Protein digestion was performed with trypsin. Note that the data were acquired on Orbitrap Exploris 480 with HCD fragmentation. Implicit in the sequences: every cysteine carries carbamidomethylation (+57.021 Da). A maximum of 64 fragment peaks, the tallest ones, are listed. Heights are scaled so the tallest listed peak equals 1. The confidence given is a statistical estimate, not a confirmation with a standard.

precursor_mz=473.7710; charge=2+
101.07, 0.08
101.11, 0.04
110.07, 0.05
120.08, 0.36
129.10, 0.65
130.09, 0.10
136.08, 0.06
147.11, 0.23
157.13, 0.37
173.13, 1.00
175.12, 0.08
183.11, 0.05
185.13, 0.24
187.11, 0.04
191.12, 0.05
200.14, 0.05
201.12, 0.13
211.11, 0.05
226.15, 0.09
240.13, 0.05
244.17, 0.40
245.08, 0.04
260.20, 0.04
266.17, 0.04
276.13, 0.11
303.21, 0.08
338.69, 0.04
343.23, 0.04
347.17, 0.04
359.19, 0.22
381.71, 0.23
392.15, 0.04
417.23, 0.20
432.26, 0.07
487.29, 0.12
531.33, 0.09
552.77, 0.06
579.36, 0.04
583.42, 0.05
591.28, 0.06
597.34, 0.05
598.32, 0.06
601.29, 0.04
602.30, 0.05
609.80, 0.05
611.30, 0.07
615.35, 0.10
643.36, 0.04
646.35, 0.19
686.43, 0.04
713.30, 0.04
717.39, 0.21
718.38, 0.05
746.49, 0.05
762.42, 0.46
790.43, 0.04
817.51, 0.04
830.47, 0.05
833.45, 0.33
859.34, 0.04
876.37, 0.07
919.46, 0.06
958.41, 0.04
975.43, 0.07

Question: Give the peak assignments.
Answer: y1-H2O 129.10, y6 762.42, a2 157.13, immonium F 120.08, y7 833.45, b2 185.13, y6^2 381.71, y1 147.11, y3 359.19, y7^2 417.23, y4 487.29, y5 615.35, y1-NH3 130.09, immonium Q 101.07, y5-NH3 598.32, y5-H2O 597.34, internal AFQ 347.17, immonium K 101.11

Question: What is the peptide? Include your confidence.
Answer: LAFQKPDK, 0.95 / LAFQKDPK, 0.05

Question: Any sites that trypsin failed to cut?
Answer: No site was missed.

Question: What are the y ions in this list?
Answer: y1, y3, y4, y5, y6 and y7.

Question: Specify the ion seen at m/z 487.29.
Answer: The signal at m/z 487.29 is annotated y4: the last 4 residues (KPDK), charge 1+.